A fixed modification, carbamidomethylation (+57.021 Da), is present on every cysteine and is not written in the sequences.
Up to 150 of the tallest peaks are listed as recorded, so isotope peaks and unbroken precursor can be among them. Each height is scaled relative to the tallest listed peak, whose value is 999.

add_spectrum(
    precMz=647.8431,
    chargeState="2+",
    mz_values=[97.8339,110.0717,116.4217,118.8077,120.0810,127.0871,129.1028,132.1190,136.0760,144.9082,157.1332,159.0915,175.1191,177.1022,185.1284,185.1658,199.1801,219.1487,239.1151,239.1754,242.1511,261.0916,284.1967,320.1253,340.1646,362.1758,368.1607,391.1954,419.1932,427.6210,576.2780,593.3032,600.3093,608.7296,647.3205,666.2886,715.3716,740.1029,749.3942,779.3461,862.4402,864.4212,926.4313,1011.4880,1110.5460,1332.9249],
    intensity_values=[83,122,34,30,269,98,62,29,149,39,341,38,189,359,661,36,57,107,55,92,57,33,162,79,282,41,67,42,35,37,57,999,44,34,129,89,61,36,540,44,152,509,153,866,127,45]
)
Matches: {"ALVFDGVPASYR": 0.99}
Modified residues: none
Precursor error: -0.1 ppm
Backbone bonds with an ion: 6 of 11
Neutral mass: 1293.672 Da
Fragment ions: imm(F) at 120.08 | imm(Y) at 136.08 | a2 at 157.13 | y1 at 175.12 | b2 at 185.13 | b3 at 284.20 | internal-FDG at 320.13 | internal-VFDG at 419.19 | y5-NH3 at 576.28 | y5 at 593.30 | y7 at 749.39 | y8 at 864.42 | y9 at 1011.49

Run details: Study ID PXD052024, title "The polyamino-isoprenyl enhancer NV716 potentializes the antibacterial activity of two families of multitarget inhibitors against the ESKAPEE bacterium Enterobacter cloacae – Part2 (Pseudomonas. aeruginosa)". Derived from Pseudomonas aeruginosa BWHPSA046. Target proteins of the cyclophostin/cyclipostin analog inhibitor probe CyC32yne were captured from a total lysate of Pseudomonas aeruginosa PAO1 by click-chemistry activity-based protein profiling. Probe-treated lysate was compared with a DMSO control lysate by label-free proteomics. The sample: strain: PAO1; material: total cell lysate; extract: streptavidin enrichment of desthiobiotin-clicked proteins. The peptides come from proteins digested with trypsin. Run on Q Exactive Plus. Fragment peaks have been charge-reduced to 1+ wherever their charge could be determined.